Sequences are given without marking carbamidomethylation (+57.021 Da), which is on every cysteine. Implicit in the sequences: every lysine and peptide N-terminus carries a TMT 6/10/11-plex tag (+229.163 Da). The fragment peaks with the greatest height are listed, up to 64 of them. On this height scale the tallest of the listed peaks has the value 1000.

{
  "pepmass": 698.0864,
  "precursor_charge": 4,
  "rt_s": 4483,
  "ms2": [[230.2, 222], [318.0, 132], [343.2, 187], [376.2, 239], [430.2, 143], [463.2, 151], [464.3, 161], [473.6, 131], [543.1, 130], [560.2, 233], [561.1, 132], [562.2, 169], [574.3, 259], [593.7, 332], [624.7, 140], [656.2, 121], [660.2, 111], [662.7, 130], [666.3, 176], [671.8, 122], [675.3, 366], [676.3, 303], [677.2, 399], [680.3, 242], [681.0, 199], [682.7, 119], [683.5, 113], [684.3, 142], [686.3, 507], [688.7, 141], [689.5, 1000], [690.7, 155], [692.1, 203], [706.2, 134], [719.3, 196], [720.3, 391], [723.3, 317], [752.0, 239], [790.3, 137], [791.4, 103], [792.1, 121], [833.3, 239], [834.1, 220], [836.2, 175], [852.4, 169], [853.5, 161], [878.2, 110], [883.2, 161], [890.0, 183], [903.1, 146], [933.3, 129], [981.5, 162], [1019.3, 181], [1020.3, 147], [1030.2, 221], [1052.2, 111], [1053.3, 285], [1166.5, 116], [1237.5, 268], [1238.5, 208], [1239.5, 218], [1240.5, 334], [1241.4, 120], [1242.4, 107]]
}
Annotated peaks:
463.2  y3 +CQR
723.3  y5 +PY
883.2  y6 +C
933.3  y14^2
981.5  y15^2 +P
1030.2  y16^2 +P
343.2  b1 +L
752.0  b12^2
Shortlist:
1. LPPPPPPSYDPDYIQCPYCQR [90%]
Mods: only the fixed ones; Formula: C124[13C]4H186N29[15N]O36S2; Calculated monoisotopic mass: 2788.3192 Da; Intensity explained: 12%; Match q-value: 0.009; Source protein: Zinc finger C2HC domain-containing protein 1A (Zc2hc1a, Q8BJH1); Protein positions: 107-127; Neutral mass: 2788.316 Da

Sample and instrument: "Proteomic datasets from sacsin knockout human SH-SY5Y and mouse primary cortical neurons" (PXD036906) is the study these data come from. Organism of origin: Mus musculus. Proteolysis was carried out with trypsin. Acquired with CID fragmentation. Fragment masses are of low resolution, good to about 0.5 m/z.